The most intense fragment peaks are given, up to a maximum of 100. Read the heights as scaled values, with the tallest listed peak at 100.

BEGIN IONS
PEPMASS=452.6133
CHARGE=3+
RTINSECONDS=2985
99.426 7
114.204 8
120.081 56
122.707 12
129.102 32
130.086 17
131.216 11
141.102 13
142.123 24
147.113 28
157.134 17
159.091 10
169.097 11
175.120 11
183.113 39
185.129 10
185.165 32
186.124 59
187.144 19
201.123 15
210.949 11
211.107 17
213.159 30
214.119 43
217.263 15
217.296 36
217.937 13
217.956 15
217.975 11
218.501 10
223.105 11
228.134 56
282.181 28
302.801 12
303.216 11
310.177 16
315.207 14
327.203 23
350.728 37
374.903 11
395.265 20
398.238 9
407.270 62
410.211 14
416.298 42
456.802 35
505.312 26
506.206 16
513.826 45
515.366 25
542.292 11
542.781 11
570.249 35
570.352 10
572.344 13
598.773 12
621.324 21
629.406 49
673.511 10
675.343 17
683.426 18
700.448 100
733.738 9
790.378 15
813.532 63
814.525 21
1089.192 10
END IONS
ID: KQTQGLIVLLDK
Reliability: 30%
Other contenders: ISSLLRDLPTLK, 5%
More than one peptide fits the precursor and some of the fragments.
Observed mass: 1354.818 Da
Peaks accounted for under the best match:
y1-17 130.086
y1 147.113
y6^2 350.728
y7^2 407.270
y6-17 683.426
y6 700.448
y7 813.532

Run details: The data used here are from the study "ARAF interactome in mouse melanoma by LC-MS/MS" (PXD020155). The sample comes from Mus musculus. The sample: strain: NRAS-mutated mouse melanoma cells; material: cultured melanoma cells; medium: HAM F-12 with 10% fetal bovine serum; extract: anti-ARAF immunoprecipitation, on-bead tryptic digest. The digest was prepared with trypsin. MS/MS on Q Exactive HF-X, fragmentation by HCD.